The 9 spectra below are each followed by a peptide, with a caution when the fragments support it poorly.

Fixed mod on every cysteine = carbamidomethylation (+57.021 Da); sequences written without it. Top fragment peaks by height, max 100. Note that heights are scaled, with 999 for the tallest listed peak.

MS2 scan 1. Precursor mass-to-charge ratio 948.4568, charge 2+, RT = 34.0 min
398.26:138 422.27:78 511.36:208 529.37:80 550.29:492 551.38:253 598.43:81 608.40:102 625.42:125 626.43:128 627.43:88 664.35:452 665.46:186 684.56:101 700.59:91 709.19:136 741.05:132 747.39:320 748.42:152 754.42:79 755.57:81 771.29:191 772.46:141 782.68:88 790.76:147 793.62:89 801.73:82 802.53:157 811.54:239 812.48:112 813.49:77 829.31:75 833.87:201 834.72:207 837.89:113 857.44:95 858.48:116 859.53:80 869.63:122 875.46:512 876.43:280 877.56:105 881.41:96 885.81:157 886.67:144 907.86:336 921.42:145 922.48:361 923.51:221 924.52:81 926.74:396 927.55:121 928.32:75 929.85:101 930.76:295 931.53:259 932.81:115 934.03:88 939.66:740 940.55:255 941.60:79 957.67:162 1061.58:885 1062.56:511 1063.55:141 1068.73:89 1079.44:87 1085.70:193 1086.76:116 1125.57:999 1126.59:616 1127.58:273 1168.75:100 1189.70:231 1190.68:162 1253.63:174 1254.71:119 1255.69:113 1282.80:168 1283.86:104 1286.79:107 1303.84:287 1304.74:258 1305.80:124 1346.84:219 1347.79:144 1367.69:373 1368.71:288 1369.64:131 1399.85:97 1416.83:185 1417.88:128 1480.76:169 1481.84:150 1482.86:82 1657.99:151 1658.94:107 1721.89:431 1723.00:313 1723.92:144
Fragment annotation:
550.29 y4
664.35 y5
811.54 y6
1125.57 y8
1253.63 y9
1367.69 y10
684.56 y10++
1480.76 y11
741.05 y11++
869.63 y14++
529.37 b6
957.67 b9
1085.70 b10
1346.84 b12
1721.89 b15
922.48 y7-NH3
398.26 b5-H2O
511.36 b6-H2O
625.42 b7-H2O
626.43 b7-NH3
754.42 b8-NH3
1068.73 b10-NH3
939.66 precursor-H2O++
665.46 y5 isotope
812.48 y6 isotope
923.51 y7-NH3 isotope
1086.76 b10 isotope
1126.59 y8 isotope
1254.71 y9 isotope
1347.79 b12 isotope
1368.71 y10 isotope
1481.84 y11 isotope
1723.00 b15 isotope
Peptide call: TGASVLNKWQM[Oxidation]NPYDR
P(correct): 99%
Monoisotopic mass: 1894.8996 Da
Precursor mass error: -0.3 ppm
Residues whose order the peaks leave open: T1-G2, A3-V5, P13-D15

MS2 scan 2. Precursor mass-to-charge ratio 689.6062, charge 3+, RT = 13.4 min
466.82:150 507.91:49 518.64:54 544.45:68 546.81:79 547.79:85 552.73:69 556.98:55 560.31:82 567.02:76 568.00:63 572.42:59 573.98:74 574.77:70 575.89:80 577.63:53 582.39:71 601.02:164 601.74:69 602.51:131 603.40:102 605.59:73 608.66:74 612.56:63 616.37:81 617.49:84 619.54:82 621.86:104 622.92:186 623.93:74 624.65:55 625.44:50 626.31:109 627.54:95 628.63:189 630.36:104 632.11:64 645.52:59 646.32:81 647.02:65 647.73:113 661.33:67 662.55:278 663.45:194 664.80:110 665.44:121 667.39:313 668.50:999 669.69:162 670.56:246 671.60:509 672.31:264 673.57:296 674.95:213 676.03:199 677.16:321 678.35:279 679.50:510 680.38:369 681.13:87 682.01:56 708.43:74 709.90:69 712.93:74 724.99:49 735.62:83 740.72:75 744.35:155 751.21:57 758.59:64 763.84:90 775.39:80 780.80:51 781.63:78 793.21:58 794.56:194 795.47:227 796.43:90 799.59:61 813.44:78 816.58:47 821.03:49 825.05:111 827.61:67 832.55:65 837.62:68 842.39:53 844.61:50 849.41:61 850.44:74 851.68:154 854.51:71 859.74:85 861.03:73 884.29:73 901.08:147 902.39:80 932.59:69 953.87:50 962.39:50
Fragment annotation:
602.51 y10++
744.35 y12++
Peptide call: SDM[Oxidation]ETHM[Oxidation]AAEHCQVTCK
P(correct): 90%
Monoisotopic mass: 2065.7962 Da
Precursor mass error: +0.3 ppm
Residues whose order the peaks leave open: S1-T5, H6-M7, A8-K17

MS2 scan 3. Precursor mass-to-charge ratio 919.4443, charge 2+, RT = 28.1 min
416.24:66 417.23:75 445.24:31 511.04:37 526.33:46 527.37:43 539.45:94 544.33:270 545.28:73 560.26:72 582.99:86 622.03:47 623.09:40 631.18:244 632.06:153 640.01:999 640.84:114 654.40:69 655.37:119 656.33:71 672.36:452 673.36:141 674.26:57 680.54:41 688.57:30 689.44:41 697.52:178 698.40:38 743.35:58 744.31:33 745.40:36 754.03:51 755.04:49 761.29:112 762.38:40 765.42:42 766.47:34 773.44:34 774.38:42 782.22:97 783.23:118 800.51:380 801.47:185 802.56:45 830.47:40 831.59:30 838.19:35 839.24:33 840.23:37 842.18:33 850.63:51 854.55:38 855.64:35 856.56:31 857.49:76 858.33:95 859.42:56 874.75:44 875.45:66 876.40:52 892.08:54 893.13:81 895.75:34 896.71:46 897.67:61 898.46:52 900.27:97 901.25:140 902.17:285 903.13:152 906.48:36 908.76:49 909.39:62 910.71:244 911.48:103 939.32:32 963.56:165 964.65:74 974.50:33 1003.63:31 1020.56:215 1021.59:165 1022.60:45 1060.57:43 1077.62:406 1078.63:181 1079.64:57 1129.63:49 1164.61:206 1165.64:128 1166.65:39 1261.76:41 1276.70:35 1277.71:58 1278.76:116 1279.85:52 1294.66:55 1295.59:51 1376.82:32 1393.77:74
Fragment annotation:
416.24 y3
544.33 y4
672.36 y5
800.51 y6
963.56 y7
1020.56 y8
1077.62 y9
539.45 y9++
1164.61 y10
582.99 y10++
1278.76 y11
640.01 y11++
1393.77 y12
697.52 y12++
445.24 b4
560.26 b5
761.29 b7
875.45 b9
1294.66 b12
526.33 y4-H2O
654.40 y5-H2O
655.37 y5-NH3
1060.57 y9-NH3
743.35 b7-H2O
858.33 b9-NH3
417.23 a4
910.71 precursor-H2O++
545.28 y4 isotope
673.36 y5 isotope
762.38 b7 isotope
801.47 y6 isotope
859.42 b9-NH3 isotope
964.65 y7 isotope
1021.59 y8 isotope
1078.63 y9 isotope
1165.64 y10 isotope
1279.85 y11 isotope
1295.59 b12 isotope
Peptide call: [Gln->pyro-Glu]-QYGLDNSGGYKQQQLR
P(correct): 99%
Monoisotopic mass: 1836.8755 Da
Precursor mass error: -0.8 ppm
Residues whose order the peaks leave open: Q1-L4, Q14-R16

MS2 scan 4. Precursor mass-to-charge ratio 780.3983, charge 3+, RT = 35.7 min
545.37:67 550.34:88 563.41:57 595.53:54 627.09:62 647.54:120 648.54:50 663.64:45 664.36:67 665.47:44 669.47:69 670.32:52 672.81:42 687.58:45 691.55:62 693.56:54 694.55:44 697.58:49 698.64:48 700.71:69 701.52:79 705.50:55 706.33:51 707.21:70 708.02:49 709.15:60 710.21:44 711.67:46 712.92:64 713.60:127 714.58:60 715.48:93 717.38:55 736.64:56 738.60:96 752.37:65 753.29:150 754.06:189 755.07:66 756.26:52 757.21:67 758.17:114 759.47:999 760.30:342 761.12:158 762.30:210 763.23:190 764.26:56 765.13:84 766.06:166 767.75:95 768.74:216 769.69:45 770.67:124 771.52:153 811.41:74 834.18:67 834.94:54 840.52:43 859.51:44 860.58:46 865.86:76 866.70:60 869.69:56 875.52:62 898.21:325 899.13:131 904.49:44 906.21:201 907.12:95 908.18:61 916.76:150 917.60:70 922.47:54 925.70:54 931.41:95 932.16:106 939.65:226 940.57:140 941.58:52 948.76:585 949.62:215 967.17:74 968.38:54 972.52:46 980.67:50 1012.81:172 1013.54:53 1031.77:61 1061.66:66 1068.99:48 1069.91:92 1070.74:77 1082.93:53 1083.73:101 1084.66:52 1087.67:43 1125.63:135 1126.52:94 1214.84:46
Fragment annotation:
550.34 y4
664.36 y5
811.41 y6
939.65 y7
1125.63 y8
898.21 y15++
948.76 y16++
1012.81 y17++
545.37 b5
859.51 b9
1214.84 b12
765.13 b14++
940.57 y7 isotope
1126.52 y8 isotope
Peptide call: TTIKTGASVLNKWQM[Oxidation]NPYDR
P(correct): 99%
Monoisotopic mass: 2338.1740 Da
Precursor mass error: -0.4 ppm
Residues whose order the peaks leave open: T1-I3, G6-V9, L10-K12, P17-R20

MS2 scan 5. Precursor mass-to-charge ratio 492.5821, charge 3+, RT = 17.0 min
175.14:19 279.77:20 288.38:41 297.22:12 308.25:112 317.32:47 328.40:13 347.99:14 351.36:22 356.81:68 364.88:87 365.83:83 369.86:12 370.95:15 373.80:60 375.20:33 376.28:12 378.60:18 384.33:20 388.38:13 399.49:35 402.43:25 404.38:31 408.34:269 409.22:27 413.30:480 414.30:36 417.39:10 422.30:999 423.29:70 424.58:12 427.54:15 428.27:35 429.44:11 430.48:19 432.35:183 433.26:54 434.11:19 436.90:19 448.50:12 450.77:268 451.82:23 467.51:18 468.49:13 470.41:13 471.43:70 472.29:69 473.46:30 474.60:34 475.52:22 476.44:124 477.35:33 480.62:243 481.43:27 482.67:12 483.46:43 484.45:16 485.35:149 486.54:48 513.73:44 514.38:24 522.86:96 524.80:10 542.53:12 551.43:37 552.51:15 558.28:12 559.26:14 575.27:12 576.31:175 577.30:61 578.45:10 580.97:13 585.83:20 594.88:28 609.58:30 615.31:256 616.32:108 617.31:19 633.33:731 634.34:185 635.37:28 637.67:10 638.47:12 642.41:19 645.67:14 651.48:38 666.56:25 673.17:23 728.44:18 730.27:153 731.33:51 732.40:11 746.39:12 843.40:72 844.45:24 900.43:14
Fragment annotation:
432.35 y3
730.27 y6
843.40 y7
422.30 y7++
609.58 y10++
633.33 b5
373.80 b6++
522.86 b9++
413.30 y7-H2O++
615.31 b5-H2O
364.88 b6-H2O++
433.26 y3 isotope
616.32 b5-H2O isotope
634.34 b5 isotope
731.33 y6 isotope
844.45 y7 isotope
Peptide call: [Gln->pyro-Glu]-QM[Oxidation]LFNLQAVQER
P(correct): 95%
Monoisotopic mass: 1474.7238 Da
Precursor mass error: +0.4 ppm
Residues whose order the peaks leave open: Q1-M2, L3-N5, Q7-V9, Q10-R12

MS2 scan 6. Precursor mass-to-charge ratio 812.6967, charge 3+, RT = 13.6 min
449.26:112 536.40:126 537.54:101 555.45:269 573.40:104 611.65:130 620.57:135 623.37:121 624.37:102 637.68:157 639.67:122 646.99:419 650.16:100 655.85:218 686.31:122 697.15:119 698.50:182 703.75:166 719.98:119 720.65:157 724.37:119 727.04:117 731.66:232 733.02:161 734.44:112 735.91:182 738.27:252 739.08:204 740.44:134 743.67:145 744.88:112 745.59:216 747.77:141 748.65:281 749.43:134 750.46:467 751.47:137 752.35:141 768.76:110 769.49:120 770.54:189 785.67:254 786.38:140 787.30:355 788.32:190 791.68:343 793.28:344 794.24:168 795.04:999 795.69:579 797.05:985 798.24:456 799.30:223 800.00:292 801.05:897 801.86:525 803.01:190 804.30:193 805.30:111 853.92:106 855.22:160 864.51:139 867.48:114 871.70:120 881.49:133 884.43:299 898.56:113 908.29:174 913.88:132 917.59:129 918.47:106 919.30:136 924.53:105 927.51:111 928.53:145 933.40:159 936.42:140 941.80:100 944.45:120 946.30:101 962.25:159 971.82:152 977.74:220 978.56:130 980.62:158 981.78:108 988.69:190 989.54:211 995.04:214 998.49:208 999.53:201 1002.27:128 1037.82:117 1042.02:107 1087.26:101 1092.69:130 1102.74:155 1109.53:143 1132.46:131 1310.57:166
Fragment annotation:
449.26 y4
536.40 y5
623.37 y6
797.05 y8
884.43 y9
998.49 y10
650.16 y13++
988.69 y19++
686.31 b7
936.42 b9
620.57 b12++
1310.57 b13
655.85 b13++
719.98 b14++
646.99 b13-H2O++
798.24 y8 isotope
Peptide call: SSGNDPKYSTTTAQNSSSSSSQSK
P(correct): 99%
Monoisotopic mass: 2435.0684 Da
Precursor mass error: -0.1 ppm
Residues whose order the peaks leave open: S1-D5, P6-K7, Y8-S9, S21-K24

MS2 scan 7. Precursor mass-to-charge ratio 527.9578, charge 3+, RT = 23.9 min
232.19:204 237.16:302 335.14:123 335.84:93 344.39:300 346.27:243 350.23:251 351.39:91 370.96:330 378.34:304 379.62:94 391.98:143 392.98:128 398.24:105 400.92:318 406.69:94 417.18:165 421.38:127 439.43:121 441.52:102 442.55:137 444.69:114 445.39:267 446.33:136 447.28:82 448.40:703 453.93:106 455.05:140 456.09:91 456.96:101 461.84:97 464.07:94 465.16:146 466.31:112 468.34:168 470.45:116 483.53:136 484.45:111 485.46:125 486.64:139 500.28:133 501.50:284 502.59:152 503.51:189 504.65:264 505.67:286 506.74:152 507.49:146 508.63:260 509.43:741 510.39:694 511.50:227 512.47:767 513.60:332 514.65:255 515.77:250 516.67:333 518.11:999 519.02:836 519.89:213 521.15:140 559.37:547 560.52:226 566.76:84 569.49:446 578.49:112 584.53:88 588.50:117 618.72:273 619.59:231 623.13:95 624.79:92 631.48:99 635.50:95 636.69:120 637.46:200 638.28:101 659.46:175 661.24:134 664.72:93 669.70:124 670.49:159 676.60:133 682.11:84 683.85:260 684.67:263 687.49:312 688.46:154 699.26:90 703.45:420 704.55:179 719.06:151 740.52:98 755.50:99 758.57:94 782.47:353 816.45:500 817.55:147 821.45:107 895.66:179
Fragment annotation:
687.49 y6
344.39 b7++
448.40 y8++ or b9++
688.46 y6 isotope
Peptide call: ATKASDLAHLQDLAK
P(correct): 85%
Monoisotopic mass: 1580.8522 Da
Precursor mass error: -0.4 ppm
Residues whose order the peaks leave open: A1-L7, A8-H9, L10-K15

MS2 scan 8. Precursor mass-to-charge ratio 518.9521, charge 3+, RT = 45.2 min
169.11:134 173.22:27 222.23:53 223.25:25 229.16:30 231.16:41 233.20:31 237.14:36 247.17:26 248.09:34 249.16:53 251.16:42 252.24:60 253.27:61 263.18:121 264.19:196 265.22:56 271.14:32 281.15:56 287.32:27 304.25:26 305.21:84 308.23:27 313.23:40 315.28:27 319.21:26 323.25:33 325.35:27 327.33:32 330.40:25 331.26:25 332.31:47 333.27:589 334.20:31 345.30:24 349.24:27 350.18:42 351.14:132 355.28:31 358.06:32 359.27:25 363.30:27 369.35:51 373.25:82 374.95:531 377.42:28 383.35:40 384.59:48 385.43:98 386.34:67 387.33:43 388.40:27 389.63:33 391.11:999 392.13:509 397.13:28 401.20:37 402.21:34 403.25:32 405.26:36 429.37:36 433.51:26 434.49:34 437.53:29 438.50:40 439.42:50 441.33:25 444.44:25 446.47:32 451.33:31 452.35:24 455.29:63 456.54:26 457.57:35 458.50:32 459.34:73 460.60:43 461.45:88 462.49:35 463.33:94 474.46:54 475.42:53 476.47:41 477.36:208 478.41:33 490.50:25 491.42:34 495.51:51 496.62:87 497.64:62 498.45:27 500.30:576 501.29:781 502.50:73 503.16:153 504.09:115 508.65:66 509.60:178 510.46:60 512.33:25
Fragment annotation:
373.25 b4
501.29 b5
Peptide call: VMAAKKGPGPGGGVSGGK
P(correct): 80%

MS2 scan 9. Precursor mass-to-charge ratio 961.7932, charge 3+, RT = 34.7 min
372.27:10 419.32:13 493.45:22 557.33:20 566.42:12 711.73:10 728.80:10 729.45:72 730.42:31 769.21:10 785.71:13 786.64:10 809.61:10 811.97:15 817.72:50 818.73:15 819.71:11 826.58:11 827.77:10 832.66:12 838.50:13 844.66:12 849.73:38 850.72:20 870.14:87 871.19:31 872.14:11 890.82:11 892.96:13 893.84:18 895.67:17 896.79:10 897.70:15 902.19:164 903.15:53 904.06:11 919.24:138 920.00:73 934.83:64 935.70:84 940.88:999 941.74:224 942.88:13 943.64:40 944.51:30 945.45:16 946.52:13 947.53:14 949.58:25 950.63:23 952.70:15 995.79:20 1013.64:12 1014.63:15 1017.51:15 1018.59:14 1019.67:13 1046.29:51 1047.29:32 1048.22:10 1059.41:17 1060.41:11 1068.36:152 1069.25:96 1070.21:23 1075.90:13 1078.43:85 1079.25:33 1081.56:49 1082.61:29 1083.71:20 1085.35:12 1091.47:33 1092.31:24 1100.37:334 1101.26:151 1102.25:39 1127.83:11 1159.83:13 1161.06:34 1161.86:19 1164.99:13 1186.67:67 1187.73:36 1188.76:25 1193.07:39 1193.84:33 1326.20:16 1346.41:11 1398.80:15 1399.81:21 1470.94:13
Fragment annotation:
729.45 y6
1186.67 y10
902.19 y15++
1100.37 y19++
557.33 b5
1081.56 b10
849.73 b15++
1078.43 b19++
949.58 b9-NH3
919.24 y24-H2O+++ or y24-NH3+++
730.42 y6 isotope
1082.61 b10 isotope
1187.73 y10 isotope
Peptide call: [Gln->pyro-Glu]-QM[Oxidation]LQGKPLADTM[Oxidation]RPDTLQDYFGQSK
P(correct): 99%
Monoisotopic mass: 2882.3579 Da
Precursor mass error: -0.0 ppm
Residues whose order the peaks leave open: Q1-G5, P7-D10, T11-D15, T16-D19, Y20-K25

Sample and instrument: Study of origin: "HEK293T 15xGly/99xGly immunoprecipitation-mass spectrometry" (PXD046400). This sample is of Homo sapiens origin. The study asks which proteins co-assemble with polyglycine aggregates. Clonal HEK293T lines carrying doxycycline-suppressible 15xGly-eGFP-3xHA or 99xGly-eGFP-3xHA constructs were grown 14 days without doxycycline (transgene induced) or with doxycycline (suppressed), then soluble and insoluble lysate fractions were anti-HA immunoprecipitated and analysed by gel-slice LC-MS/MS. Conditions of this sample: strain: HEK293T; material: cells; extract: anti-HA immunoprecipitate. Cleavage enzyme: trypsin. Fragmentation was carried out by CID, with LTQ Orbitrap Elite as the instrument. Fragment m/z values are accurate only to about 0.5.